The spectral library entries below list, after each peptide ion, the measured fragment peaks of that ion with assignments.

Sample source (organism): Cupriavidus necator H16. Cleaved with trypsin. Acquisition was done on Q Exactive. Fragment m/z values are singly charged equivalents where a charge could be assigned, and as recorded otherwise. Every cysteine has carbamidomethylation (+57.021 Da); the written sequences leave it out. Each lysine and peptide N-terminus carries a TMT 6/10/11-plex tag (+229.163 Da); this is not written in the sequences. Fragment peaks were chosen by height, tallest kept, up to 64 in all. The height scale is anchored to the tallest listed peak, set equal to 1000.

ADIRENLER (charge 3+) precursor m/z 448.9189
> 929.519 / 1000 [y(7)]
> 416.236 / 691 [b(2)]
> 175.120 / 471 [y(1)]
> 230.171 / 346 [intact tag]
> 907.574 / 191
> 120.082 / 185
> 376.277 / 150
> 344.251 / 127
> 660.332 / 124 [y(5)]
> 1186.618 / 121
> 301.208 / 120 [b(1)]
> 112.088 / 118 [imm. R-NH3]
> 799.406 / 102 [y(6)-NH3]
> 158.093 / 101 [y(1)-NH3]
> 102.056 / 95 [imm. E]
> 110.072 / 93
> 253.167 / 88
> 1013.597 / 78 [a(7)]
> 115.087 / 68
> 136.076 / 66
> 116.071 / 65
> 755.405 / 65
> 531.290 / 63 [y(4)]
> 464.758 / 62 [b(6)^2]
> 598.369 / 56
> 361.023 / 55
> 273.214 / 50 [a(1)]
> 453.791 / 50
> 865.375 / 48
> 513.280 / 47 [y(4)-H2O]
> 727.411 / 47
> 144.077 / 46
> 912.492 / 45 [y(7)-NH3]
> 1142.639 / 45 [a(8)]
> 1170.637 / 45 [b(8)]
> 537.337 / 44
> 626.363 / 43
> 529.316 / 41 [b(3)]
> 611.380 / 40
> 985.637 / 40
> 304.163 / 39 [y(2)]
> 143.119 / 39
> 173.150 / 38
> 235.109 / 38
> 447.316 / 35
> 257.162 / 34
> 668.396 / 34 [b(4)-NH3]
> 393.292 / 33
> 546.348 / 33
> 477.324 / 33
> 272.173 / 32
> 642.321 / 32 [y(5)-H2O]
> 269.125 / 31
> 773.415 / 31
> 514.262 / 30 [y(4)-NH3]
> 201.124 / 30
> 392.734 / 30
> 113.072 / 29
> 168.077 / 28
> 1191.692 / 27
> 147.077 / 26
> 343.216 / 26 [b(4)^2]
> 1041.588 / 25 [b(7)]
> 816.436 / 24 [y(6)]
ID confidence: 99%

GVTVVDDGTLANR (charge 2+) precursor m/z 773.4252
> 1545.851 / 1000 [precursor]
> 230.171 / 517 [intact tag]
> 1216.714 / 326
> 1390.733 / 311
> 175.120 / 207 [y(1)]
> 1527.819 / 187
> 631.354 / 159 [y(6)]
> 447.315 / 141
> 376.277 / 140
> 628.362 / 120
> 918.492 / 96
> 1372.705 / 86
> 1509.787 / 79
> 173.151 / 74
> 401.236 / 67
> 915.501 / 66 [b(7)]
> 158.093 / 64 [y(1)-NH3]
> 1467.789 / 57
> 186.154 / 55
> 746.381 / 54 [y(7)]
> 1388.732 / 54
> 112.088 / 53 [imm. R-NH3]
> 514.320 / 52
> 1454.792 / 50
> 287.194 / 49 [b(1)]
> 301.208 / 48
> 686.355 / 47
> 120.082 / 45
> 344.215 / 45
> 1032.538 / 44
> 586.380 / 43 [b(4)]
> 247.198 / 42
> 386.262 / 42 [b(2)]
> 487.307 / 41 [b(3)]
> 486.327 / 41
> 800.472 / 41 [b(6)]
> 1099.543 / 40
> 1061.589 / 40
> 273.214 / 39
> 1438.822 / 39
> 136.076 / 36
> 638.840 / 35
> 110.072 / 33
> 358.268 / 33 [a(2)]
> 329.239 / 33
> 1378.789 / 32
> 272.137 / 29 [y(2)-NH3]
> 562.342 / 28
> 1316.683 / 26
> 188.161 / 26
> 155.127 / 25
> 143.119 / 24
> 458.283 / 24
> 1059.563 / 24
> 473.330 / 23
> 263.193 / 23
> 695.363 / 23
> 115.087 / 22
> 559.833 / 22
> 495.311 / 22
> 685.446 / 22 [b(5)]
> 113.072 / 21
> 255.110 / 21
> 116.072 / 20
ID confidence: 99%

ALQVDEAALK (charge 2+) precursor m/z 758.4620
> 1515.915 / 1000 [precursor]
> 230.171 / 561 [intact tag]
> 1360.800 / 301
> 376.277 / 300 [y(1)]
> 301.209 / 251 [b(1)]
> 542.352 / 209 [b(3)]
> 414.293 / 164 [b(2)]
> 756.447 / 162 [b(5)]
> 273.214 / 118 [a(1)]
> 760.478 / 115 [y(5)]
> 489.362 / 109 [y(2)]
> 956.528 / 104 [b(7)]
> 875.506 / 102 [y(6)]
> 1027.566 / 101 [b(8)]
> 885.490 / 94 [b(6)]
> 560.398 / 89 [y(3)]
> 631.436 / 79 [y(4)]
> 173.151 / 78
> 143.119 / 76
> 641.420 / 69 [b(4)]
> 175.120 / 65
> 386.298 / 54 [a(2)]
> 136.077 / 53
> 1215.717 / 53 [y(9)]
> 186.154 / 52
> 159.092 / 48
> 1140.648 / 48 [b(9)]
> 1102.634 / 47 [y(8)]
> 110.072 / 45
> 1498.893 / 41
> 120.082 / 39
> 353.220 / 37
> 1286.754 / 36
> 514.358 / 35 [a(3)]
> 1342.779 / 27
> 101.072 / 26 [imm. Q]
> 242.151 / 26 [int. LQ]
> 167.093 / 25
> 1084.608 / 24
> 192.103 / 23
> 846.441 / 22
> 857.495 / 22 [y(6)-H2O]
> 343.256 / 21
> 613.425 / 21 [y(4)-H2O]
> 213.099 / 20
> 742.466 / 20 [y(5)-H2O]
> 147.113 / 19
> 845.439 / 19
> 561.361 / 18
> 577.354 / 18
> 975.577 / 18
> 749.455 / 17 [precursor-H2O^2]
> 102.056 / 17 [imm. E]
> 620.346 / 17
> 158.094 / 17
> 156.124 / 17
> 567.295 / 17
> 447.313 / 16
> 570.382 / 16
> 818.457 / 16
> 433.300 / 16
> 112.088 / 16
> 948.496 / 16
> 579.301 / 16
ID confidence: 99%

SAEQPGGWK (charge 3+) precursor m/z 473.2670
> 945.652 / 1000
> 230.172 / 838 [intact tag]
> 376.278 / 691 [y(1)]
> 517.284 / 424 [b(3)]
> 676.400 / 273 [y(4)]
> 388.241 / 233 [b(2)]
> 175.120 / 229
> 645.343 / 215 [b(4)]
> 791.534 / 172
> 773.453 / 163 [y(5)]
> 159.093 / 160 [imm. W]
> 619.378 / 159 [y(3)]
> 112.088 / 157
> 534.311 / 153
> 101.072 / 134 [imm. Q]
> 343.256 / 134
> 1417.880 / 119
> 562.357 / 114 [y(2)]
> 489.288 / 112 [a(3)]
> 102.056 / 111 [imm. E]
> 173.151 / 106
> 110.072 / 104
> 136.077 / 100
> 120.082 / 95
> 617.348 / 94 [a(4)]
> 315.261 / 93
> 317.204 / 91 [b(1)]
> 143.119 / 90
> 155.082 / 89
> 790.535 / 86
> 186.154 / 79
> 545.332 / 74 [y(2)-NH3]
> 475.346 / 73
> 1261.786 / 69
> 447.315 / 69
> 158.093 / 67
> 212.104 / 62 [int. PGG]
> 360.247 / 57 [a(2)]
> 144.103 / 57
> 792.524 / 54
> 165.078 / 52
> 115.088 / 51
> 183.089 / 47
> 132.082 / 46
> 416.237 / 46
> 571.364 / 45
> 489.362 / 44
> 500.379 / 42
> 168.078 / 42
> 1245.755 / 42
> 559.437 / 38
> 603.411 / 36
> 116.072 / 34
> 1101.671 / 33
> 602.373 / 33
> 529.321 / 32
> 587.431 / 32
> 1090.634 / 31
> 674.456 / 31
> 289.209 / 31 [a(1)]
> 442.324 / 30
> 216.115 / 30
> 487.307 / 29
> 288.205 / 29
ID confidence: 99%